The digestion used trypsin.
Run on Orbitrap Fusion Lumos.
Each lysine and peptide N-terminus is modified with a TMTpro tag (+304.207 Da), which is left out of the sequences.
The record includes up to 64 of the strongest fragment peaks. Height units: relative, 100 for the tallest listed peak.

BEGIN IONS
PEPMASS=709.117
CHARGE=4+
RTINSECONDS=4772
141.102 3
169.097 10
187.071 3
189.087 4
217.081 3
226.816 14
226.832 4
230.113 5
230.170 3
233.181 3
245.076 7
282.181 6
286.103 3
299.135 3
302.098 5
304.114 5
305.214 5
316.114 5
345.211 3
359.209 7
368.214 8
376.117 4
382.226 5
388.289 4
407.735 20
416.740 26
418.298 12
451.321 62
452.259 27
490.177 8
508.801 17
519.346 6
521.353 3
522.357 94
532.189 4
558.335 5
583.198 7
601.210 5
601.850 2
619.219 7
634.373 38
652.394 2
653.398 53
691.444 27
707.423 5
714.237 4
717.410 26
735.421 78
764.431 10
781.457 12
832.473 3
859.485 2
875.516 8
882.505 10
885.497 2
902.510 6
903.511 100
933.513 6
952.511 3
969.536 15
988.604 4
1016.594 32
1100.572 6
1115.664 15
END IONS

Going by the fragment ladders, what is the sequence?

The neutral mass is 2832.439 Da for the 4+ precursor at m/z 709.117.

Beginning at water plus a proton (19.018), read the y ions from the C-terminus:
y1 451.321: +432.303 = K(+304.21)
y2 522.357: +71.036 = A
y3 653.398: +131.041 = M
y4 781.457: +128.059 = Q
y5 882.505: +101.048 = T
y6 969.536: +87.031 = S
y7 1100.572: +131.036 = M
Mass difference, last y ion to MH+: 1732.87 = unidentified residues

b series read N-terminus first; origin at a proton (1.007):
b1 418.298: +417.291 = L/I with the terminal +304.21
b2 519.346: +101.048 = T
b3 634.373: +115.027 = D
b4 735.421: +101.048 = T
b5 832.473: +97.052 = P
b6 903.511: +71.038 = A
b7 1016.594: +113.083 = L/I
b8 1115.664: +99.070 = V

Across the two ladders, b 1115.664 to the complement of y 1100.572: 618.22 = unidentified residues

Partial sequence: LTDTPALV<618.22>MSTQMAK. Mass does not tell L from I, so L stands for either.

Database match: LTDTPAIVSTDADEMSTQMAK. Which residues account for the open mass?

- STDADE: calculated 618.213, observed 618.22
The whole peptide comes to 2832.438 Da, against 2832.439 measured.

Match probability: 99%
Assignments: 141.10: internal-PA-CO, 169.10: internal-PA, 187.07: internal-DA, 189.09: internal-ST, 217.08: internal-TD, 230.11: internal-TQ, 245.08: internal-DE, 282.18: internal-PAI, 286.10: internal-STD-H2O, 302.10: internal-DAD, 304.11: internal-STD, 305.21: cleaved tag, 316.11: internal-ADE, 376.12: internal-DEM, 418.30: b1, 451.32: y1, 519.35: b2, 522.36: y2, 634.37: b3, 653.40: y3, 707.42: a4, 717.41: b4-H2O, 735.42: b4, 764.43: y4-NH3, 781.46: y4, 832.47: b5, 875.52: a6, 882.51: y5, 885.50: b6-H2O, 903.51: b6, 952.51: y6-NH3, 969.54: y6, 988.60: a7, 1016.59: b7, 1100.57: y7, 1115.66: b8